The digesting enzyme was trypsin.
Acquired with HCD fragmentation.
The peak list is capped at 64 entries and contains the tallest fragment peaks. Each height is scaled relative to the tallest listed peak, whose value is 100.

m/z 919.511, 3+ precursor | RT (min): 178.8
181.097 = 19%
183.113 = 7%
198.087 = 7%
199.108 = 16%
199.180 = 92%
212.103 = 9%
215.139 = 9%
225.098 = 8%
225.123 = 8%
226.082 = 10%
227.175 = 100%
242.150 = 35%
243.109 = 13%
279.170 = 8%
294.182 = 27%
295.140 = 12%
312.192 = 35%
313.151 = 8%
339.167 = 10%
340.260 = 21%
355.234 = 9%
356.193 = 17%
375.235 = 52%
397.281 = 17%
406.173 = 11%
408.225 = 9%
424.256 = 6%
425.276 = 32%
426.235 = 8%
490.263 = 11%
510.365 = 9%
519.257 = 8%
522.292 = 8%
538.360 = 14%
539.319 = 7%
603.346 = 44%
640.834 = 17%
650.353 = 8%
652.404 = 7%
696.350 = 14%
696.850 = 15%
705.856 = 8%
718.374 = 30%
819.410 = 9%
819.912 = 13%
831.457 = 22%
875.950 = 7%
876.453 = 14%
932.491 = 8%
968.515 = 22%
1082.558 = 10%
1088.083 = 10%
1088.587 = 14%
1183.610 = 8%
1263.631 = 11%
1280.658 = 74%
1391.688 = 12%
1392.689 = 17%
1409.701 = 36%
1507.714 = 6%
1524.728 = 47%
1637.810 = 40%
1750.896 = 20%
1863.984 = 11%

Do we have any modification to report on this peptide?
No reportable modification.

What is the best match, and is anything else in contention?
LLLQNPTLLLLDEPTNHLDIDSLR
How sure: very high
Other possibilities: n/a

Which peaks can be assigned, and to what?
181.10,PT-H2O internal
199.11,PT internal
199.18,a_2
212.10,NP internal
215.14,TL internal
227.18,b_2
242.15,LQ internal
243.11,QN internal
294.18,PTL-H2O internal
295.14,NPT-H2O internal
312.19,PTL internal
313.15,NPT internal
340.26,b_3
355.23,LLQ internal
356.19,LQN internal
375.24,y_3
425.28,PTLL internal
426.24,NPTL internal
490.26,y_4
538.36,PTLLL internal
603.35,y_5
640.83,y_11²⁺
696.35,y_12-H2O²⁺
696.85,y_12-H2O²⁺+i
718.37,y_6
819.41,y_14²⁺
819.91,y_14²⁺+i
831.46,y_7
875.95,y_15²⁺
876.45,y_15²⁺+i
932.49,y_16²⁺
968.52,y_8
1082.56,y_9
1088.08,y_19²⁺
1088.59,y_19²⁺+i
1183.61,y_10
1263.63,y_11-NH3
1280.66,y_11
1391.69,y_12-H2O
1392.69,y_12-H2O+i
1409.70,y_12
1507.71,y_13-NH3
1524.73,y_13
1637.81,y_14
1750.90,y_15
1863.98,y_16

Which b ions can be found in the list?
b2 and b3.

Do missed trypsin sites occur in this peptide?
There are none.